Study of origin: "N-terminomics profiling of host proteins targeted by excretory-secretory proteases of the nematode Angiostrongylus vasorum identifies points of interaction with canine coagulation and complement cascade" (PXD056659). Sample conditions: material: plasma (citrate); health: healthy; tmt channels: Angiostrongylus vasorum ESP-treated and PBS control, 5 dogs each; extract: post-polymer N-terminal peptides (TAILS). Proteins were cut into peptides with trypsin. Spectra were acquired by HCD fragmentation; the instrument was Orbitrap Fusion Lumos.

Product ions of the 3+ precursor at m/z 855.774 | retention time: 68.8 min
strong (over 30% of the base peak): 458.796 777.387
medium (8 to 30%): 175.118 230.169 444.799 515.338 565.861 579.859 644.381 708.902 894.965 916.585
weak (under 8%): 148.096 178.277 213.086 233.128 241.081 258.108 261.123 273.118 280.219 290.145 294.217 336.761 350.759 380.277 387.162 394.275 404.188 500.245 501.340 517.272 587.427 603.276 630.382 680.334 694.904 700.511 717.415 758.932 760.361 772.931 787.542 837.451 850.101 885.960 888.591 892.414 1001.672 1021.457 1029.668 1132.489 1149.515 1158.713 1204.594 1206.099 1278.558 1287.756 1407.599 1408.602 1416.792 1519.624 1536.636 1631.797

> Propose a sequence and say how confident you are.
(+229.16)-K(+229.16)ISEIEEEQEDPYLNDR (99%)

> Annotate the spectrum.
175.118 (y1), 213.086 (int DP), 230.169 (whole tag), 233.128 (int PY-CO), 258.108 (int EQ), 261.123 (int PY), 273.118 (y2-NH3), 290.145 (y2), 294.217 (b1^2), 350.759 (b2^2), 387.162 (y3-NH3), 394.275 (b3^2), 404.188 (y3), 458.796 (b4^2), 500.245 (y4-NH3), 515.338 (b5^2), 517.272 (y4), 579.859 (b6^2), 587.427 (b1), 603.276 (int PYLND), 644.381 (b7^2), 680.334 (y5), 700.511 (b2), 708.902 (b8^2), 760.361 (y6-NH3), 772.931 (b9^2), 777.387 (y6), 787.542 (b3), 837.451 (b10^2), 850.101 (precursor-NH3^3), 885.960 (b11-H2O^2), 888.591 (a4), 892.414 (y7), 894.965 (b11^2), 916.585 (b4), 1001.672 (a5), 1021.457 (y8), 1029.668 (b5), 1132.489 (y9-NH3), 1149.515 (y9), 1158.713 (b6), 1278.558 (y10), 1287.756 (b7), 1407.599 (y11), 1408.602 (y11 M+1), 1416.792 (b8), 1519.624 (y12-NH3), 1536.636 (y12)

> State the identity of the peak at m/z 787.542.
m/z 787.542 is b3: the first 3 residues (KIS), charge 1+.

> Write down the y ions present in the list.
y1, y2, y3, y4, y5, y6, y7, y8, y9, y10, y11 and y12.

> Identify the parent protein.
Fibulin-1 (FBLN1, A0A8P0P8W2, Canis lupus), residues 222 to 238.

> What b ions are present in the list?
b1, b2, b3, b4, b5, b6, b7, b8, b9, b10 and b11.